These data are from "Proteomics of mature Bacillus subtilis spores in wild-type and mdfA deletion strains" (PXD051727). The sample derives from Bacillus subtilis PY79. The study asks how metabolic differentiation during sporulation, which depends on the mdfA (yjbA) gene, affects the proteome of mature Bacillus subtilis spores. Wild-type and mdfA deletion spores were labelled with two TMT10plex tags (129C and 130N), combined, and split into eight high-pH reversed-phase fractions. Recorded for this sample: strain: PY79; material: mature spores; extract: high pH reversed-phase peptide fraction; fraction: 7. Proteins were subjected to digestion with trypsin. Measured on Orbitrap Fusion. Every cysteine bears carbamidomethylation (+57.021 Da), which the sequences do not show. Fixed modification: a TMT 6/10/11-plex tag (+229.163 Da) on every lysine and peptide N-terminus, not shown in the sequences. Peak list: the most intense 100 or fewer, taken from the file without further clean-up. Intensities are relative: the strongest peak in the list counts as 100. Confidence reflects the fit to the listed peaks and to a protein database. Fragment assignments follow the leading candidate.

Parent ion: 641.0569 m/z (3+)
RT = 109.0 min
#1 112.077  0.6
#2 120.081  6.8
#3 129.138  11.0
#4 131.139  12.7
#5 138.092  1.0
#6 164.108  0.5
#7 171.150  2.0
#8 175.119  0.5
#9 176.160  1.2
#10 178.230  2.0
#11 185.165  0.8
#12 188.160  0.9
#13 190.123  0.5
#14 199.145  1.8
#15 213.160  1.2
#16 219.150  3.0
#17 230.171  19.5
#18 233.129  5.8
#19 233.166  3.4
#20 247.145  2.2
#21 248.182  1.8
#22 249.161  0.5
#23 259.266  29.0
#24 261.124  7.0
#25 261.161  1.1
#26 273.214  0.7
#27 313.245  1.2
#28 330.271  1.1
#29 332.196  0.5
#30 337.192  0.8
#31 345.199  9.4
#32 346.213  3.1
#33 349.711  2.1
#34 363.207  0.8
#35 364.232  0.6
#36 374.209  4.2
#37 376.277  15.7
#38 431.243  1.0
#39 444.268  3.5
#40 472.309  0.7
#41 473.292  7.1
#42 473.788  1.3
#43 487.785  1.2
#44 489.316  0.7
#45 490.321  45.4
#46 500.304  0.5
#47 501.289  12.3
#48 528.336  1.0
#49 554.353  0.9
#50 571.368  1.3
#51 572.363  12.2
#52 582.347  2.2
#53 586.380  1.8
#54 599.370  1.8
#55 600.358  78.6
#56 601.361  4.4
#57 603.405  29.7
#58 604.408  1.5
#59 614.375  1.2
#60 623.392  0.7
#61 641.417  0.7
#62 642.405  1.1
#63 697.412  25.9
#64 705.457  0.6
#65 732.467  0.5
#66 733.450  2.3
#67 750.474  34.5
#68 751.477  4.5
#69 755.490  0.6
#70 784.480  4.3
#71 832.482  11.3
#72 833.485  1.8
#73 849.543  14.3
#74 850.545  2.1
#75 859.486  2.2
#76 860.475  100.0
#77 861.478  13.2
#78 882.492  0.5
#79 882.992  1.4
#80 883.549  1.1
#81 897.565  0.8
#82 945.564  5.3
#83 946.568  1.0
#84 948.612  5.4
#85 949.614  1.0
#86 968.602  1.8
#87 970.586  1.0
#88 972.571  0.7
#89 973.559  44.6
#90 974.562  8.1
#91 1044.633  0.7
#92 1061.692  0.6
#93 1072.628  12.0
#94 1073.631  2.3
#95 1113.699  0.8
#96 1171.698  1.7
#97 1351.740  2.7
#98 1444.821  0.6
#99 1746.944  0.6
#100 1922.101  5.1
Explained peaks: y1 +K = 376.277; y2 +N = 490.321; y3 +L = 603.405; y4 +F = 750.474; y5 +V = 849.543; y6 +V = 948.612; y7 +I = 1061.692; b1 +N[Deamidated] = 345.199; b2 +V = 444.268; b3 +G = 501.289; b4 +V = 600.358; b5 +P = 697.412; b6 +Y = 860.475; b7 +I = 973.559; b8 +V = 1072.628; b9 +V = 1171.698; y2-H2O = 472.309; y3-NH3 = 586.380; y4-H2O = 732.467; y4-NH3 = 733.450; b4-H2O = 582.347; a3 = 473.292; a4 = 572.363; a6 = 832.482; a7 = 945.564; a8 = 1044.633; int. VV-CO = 171.150; int. IV-CO = 185.165; int. VV = 199.145; int. IV = 213.160; int. VF-CO = 219.150; int. PY-CO = 233.129; int. FL-CO = 233.166; int. VF = 247.145; int. PY = 261.124; int. FL = 261.161; int. VVF = 346.213; int. PYI = 374.209; imm F = 120.081; cleaved tag = 230.171; reporter ion = 129.138; reporter ion = 131.139; b4 isotope = 601.361; y3 isotope = 604.408; y4 isotope = 751.477; a6 isotope = 833.485; y5 isotope = 850.545; b6 isotope = 861.478; a7 isotope = 946.568; y6 isotope = 949.614; b7 isotope = 974.562; b8 isotope = 1073.631
Best hit: N[Deamidated]VGVPYIVVFLNK
Estimated confidence: firm
Molecular formula: C87[13C]8H151N17[15N]2O22
Calculated monoisotopic mass: 1920.1490 Da
Explained intensity: 88%
Protein: Elongation factor Tu (tuf, P33166)
Position in protein: 126-138
Residues the ladder does not order: none